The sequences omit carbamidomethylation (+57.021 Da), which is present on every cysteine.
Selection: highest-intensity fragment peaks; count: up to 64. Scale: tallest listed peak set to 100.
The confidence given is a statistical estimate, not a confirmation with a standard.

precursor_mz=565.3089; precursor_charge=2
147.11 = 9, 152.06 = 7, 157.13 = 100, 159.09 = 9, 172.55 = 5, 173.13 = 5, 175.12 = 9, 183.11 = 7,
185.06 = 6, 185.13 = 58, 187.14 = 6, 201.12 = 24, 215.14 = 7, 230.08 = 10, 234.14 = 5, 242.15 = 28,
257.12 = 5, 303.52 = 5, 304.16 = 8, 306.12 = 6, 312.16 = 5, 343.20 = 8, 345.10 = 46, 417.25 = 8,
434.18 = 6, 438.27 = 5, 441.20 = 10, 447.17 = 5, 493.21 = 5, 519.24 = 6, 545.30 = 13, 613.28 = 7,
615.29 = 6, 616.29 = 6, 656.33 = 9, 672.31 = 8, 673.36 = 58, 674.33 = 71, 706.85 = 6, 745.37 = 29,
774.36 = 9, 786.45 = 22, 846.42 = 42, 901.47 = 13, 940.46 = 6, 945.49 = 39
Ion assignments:
147.11 y1
234.14 y2
674.33 y6
745.37 y7
846.42 y8
945.49 y9
185.13 b2
438.27 b5-H2O
157.13 a2
173.13 internal-VT-CO
183.11 internal-VT-H2O
201.12 internal-VT
441.20 internal-PDVE
Proposed peptides:
  AIVTAPDVESK, probability 0.99
Modifications: none
Formula: C49H84N12O18
Calculated mass: 1128.6027 Da
Precursor error: +0.5 ppm
Share of listed intensity explained: 53%
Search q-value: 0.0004
Measured neutral mass: 1128.603 Da
Residues the ladder does not order: A1-I2, P6-E9

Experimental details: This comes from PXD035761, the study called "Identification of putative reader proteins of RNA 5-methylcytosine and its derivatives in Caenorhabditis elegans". Biological source: Caenorhabditis elegans. Recorded for this sample: material: whole worm lysate, RNA bait pulldown; time: gravid adult; medium: NGM plates with E. coli HB101. Digest: trypsin. Acquired on Q Exactive. These are deconvoluted peaks, so an ion of higher charge, the precursor included, can appear at its 1+ m/z.